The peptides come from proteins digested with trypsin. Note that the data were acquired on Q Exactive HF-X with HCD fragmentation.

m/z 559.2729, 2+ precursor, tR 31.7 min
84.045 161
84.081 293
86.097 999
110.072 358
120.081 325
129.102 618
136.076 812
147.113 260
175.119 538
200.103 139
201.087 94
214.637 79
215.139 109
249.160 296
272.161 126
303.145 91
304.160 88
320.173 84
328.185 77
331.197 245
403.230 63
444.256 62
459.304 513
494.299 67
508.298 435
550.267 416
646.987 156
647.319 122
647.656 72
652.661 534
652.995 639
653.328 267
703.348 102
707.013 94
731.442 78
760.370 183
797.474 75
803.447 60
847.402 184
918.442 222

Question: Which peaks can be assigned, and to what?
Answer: 84.045: E-H2O immonium, 175.119: y1+, 200.103: b2+, 304.160: y2+, 403.230: y3+, 550.267: precursor-H2O++, 703.348: y5+, 760.370: y6+, 847.402: y7+, 918.442: y8+

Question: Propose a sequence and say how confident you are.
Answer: QAASGWNVER
Match confidence: 99%
Could also be: none close